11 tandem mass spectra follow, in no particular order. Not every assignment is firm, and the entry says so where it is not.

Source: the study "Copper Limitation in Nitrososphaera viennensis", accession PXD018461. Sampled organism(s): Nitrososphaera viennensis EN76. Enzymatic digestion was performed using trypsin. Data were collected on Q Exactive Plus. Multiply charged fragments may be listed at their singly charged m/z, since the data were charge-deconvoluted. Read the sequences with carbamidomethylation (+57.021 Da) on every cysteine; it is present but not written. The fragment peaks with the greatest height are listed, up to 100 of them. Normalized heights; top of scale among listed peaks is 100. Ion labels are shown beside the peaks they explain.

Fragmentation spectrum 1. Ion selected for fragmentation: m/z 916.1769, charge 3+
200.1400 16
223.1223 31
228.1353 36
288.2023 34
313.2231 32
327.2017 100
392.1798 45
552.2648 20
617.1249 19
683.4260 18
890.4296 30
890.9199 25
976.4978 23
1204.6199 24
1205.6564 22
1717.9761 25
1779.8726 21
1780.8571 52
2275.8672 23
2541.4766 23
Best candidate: unknown

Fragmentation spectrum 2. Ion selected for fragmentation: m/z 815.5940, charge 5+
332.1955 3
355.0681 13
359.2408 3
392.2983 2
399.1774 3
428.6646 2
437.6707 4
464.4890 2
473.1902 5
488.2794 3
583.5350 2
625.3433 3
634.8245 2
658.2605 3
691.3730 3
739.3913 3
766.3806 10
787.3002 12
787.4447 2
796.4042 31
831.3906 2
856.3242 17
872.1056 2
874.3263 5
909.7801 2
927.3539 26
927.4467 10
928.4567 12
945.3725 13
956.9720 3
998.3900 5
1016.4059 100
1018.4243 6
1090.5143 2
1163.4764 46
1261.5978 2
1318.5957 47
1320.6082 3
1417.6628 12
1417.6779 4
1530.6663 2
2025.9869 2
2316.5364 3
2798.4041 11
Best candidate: no confident match

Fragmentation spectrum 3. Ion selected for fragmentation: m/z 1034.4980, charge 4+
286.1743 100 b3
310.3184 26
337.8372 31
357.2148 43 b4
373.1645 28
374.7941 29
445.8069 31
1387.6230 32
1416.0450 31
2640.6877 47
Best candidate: SVVAIDSSGNMMVDETKGVQFIQESMDSIRSGFDDVIK, probability 60%

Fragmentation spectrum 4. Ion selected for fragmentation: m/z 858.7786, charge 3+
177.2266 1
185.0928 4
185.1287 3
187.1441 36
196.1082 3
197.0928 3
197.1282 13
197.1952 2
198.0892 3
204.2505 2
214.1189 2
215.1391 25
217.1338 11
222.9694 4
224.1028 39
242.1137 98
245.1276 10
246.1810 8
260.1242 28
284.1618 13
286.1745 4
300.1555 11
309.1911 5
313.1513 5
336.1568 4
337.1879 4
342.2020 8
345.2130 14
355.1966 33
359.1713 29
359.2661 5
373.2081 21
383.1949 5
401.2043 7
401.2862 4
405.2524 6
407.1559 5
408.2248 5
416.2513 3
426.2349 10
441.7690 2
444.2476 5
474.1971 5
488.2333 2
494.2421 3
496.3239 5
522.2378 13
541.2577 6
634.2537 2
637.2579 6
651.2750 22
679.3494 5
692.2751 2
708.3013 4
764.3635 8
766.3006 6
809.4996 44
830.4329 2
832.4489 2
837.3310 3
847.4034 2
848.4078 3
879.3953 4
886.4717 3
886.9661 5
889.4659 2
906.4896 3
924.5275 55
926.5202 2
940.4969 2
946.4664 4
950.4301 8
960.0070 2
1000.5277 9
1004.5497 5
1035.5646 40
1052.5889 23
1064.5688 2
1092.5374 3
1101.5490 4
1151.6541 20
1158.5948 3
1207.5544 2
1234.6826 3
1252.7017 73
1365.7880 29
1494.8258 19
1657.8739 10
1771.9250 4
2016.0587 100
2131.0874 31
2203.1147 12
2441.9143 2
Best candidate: unknown

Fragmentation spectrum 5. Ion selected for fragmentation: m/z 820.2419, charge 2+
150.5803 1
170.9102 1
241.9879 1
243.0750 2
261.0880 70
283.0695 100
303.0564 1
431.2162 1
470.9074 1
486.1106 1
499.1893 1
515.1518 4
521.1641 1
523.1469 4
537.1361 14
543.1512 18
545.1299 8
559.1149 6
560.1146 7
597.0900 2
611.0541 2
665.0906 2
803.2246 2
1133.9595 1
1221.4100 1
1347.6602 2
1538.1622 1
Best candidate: unidentified

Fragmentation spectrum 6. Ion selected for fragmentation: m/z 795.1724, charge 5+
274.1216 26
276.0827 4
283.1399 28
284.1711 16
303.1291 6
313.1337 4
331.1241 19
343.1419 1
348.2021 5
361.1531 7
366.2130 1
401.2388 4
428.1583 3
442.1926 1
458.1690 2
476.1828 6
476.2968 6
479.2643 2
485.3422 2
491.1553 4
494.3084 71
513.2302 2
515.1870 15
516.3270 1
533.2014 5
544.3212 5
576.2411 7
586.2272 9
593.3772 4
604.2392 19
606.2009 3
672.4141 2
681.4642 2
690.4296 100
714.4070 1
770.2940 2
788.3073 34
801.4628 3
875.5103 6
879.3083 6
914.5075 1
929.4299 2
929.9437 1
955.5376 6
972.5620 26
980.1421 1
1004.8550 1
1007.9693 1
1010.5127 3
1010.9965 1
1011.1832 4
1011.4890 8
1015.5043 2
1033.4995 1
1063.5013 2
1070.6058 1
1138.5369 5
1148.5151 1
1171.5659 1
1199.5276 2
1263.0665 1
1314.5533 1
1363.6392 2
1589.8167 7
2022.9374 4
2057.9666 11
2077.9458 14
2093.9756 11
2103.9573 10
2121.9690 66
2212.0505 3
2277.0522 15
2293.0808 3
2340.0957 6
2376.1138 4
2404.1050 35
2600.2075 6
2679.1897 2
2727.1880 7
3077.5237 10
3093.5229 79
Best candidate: not identified

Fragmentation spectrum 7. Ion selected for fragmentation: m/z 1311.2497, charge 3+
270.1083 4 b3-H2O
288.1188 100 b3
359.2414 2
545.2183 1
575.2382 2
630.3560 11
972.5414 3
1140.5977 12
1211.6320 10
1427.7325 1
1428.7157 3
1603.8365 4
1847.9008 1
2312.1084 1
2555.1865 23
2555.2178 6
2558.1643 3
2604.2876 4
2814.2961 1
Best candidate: EGTMWDYSRKLDPHEIDDVM[+15.9949]SLFAGM[+15.9949]QERDDGR, probability 30% or EGTM[+15.9949]WDYSRKLDPHEIDDVM[+15.9949]SLFAGMQERDDGR, probability 15% or EGTM[+15.9949]WDYSRKLDPHEIDDVMSLFAGM[+15.9949]QERDDGR, probability 15%

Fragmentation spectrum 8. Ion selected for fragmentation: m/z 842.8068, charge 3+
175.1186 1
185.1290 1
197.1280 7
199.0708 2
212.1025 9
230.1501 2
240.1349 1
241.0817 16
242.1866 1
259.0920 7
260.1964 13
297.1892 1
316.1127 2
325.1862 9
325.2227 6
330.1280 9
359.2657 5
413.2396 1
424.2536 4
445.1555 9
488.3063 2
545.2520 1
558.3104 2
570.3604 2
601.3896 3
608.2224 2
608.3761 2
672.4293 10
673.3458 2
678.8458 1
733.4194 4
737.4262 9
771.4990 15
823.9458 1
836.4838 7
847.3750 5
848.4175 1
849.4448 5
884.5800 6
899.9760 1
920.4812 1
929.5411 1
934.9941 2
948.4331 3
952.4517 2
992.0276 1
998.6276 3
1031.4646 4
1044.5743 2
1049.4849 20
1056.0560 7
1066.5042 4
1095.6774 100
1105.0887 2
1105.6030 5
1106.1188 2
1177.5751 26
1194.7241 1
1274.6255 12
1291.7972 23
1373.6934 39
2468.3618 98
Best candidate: none found

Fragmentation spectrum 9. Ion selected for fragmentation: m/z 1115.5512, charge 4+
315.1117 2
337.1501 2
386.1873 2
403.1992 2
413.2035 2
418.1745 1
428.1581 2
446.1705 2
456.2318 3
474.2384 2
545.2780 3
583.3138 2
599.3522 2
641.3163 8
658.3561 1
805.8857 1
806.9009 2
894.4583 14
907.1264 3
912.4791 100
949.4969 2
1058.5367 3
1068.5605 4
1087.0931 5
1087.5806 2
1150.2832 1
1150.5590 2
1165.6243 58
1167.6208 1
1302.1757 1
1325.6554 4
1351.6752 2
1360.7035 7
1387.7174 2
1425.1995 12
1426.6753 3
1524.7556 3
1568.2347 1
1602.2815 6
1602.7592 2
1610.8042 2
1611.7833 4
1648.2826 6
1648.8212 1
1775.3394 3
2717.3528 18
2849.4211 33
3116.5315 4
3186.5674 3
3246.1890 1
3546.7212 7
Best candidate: no confident match

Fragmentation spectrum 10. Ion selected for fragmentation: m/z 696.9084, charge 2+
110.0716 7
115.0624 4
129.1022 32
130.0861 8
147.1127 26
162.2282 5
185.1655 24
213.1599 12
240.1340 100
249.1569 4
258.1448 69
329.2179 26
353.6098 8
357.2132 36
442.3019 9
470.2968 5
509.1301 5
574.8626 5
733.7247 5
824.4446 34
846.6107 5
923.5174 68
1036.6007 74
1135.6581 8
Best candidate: no reliable match

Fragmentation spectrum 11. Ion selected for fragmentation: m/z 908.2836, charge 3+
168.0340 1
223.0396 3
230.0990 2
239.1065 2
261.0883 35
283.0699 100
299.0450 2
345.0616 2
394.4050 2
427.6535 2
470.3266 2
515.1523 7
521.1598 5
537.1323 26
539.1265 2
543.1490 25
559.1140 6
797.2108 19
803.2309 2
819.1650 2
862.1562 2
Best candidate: unidentified